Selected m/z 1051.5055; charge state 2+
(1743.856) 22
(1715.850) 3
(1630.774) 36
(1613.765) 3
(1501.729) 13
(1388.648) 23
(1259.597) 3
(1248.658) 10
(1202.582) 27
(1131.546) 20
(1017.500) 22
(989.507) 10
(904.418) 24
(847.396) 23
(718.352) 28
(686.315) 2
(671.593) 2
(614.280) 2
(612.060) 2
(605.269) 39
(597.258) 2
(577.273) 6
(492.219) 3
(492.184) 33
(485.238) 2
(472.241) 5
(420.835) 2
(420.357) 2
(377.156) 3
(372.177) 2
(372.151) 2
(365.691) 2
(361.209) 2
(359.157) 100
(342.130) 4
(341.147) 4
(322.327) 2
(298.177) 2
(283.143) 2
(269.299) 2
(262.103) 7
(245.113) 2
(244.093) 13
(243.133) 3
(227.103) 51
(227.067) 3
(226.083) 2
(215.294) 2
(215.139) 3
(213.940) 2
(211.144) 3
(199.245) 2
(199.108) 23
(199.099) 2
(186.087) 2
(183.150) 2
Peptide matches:
- AASEIMNNLPM(ox)HSLDSSLR (confidence 0.55)
Measured neutral mass: 2100.996 Da
What each peak is:
(1743.856) 22 "y15"
(1715.850) 3 "n/a"
(1630.774) 36 "y14"
(1613.765) 3 "y14-17"
(1501.729) 13 "n/a"
(1388.648) 23 "n/a"
(1259.597) 3 "n/a"
(1248.658) 10 "n/a"
(1202.582) 27 "n/a"
(1131.546) 20 "n/a"
(1017.500) 22 "n/a"
(989.507) 10 "n/a"
(904.418) 24 "n/a"
(847.396) 23 "n/a"
(718.352) 28 "n/a"
(686.315) 2 "n/a"
(671.593) 2 "n/a"
(614.280) 2 "n/a"
(612.060) 2 "n/a"
(605.269) 39 "n/a"
(597.258) 2 "n/a"
(577.273) 6 "n/a"
(492.219) 3 "n/a"
(492.184) 33 "n/a"
(485.238) 2 "n/a"
(472.241) 5 "b5"
(420.835) 2 "n/a"
(420.357) 2 "n/a"
(377.156) 3 "n/a"
(372.177) 2 "n/a"
(372.151) 2 "n/a"
(365.691) 2 "n/a"
(361.209) 2 "n/a"
(359.157) 100 "b4"
(342.130) 4 "n/a"
(341.147) 4 "b4-18"
(322.327) 2 "n/a"
(298.177) 2 "n/a"
(283.143) 2 "n/a"
(269.299) 2 "n/a"
(262.103) 7 "n/a"
(245.113) 2 "n/a"
(244.093) 13 "n/a"
(243.133) 3 "n/a"
(227.103) 51 "n/a"
(227.067) 3 "n/a"
(226.083) 2 "n/a"
(215.294) 2 "n/a"
(215.139) 3 "n/a"
(213.940) 2 "n/a"
(211.144) 3 "n/a"
(199.245) 2 "n/a"
(199.108) 23 "n/a"
(199.099) 2 "n/a"
(186.087) 2 "n/a"
(183.150) 2 "n/a"

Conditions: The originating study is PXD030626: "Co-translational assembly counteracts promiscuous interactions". Origin (species): Saccharomyces cerevisiae. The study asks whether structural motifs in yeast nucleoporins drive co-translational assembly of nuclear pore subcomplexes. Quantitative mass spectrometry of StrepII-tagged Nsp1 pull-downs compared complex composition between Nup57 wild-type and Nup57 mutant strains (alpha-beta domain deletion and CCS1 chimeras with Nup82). Experimental condition: material: affinity pull-down eluate. Protease for the digest: trypsin. Source instrument: Orbitrap Fusion Lumos. Processing: isotope clusters collapsed and converted to charge 1; other peaks left as measured.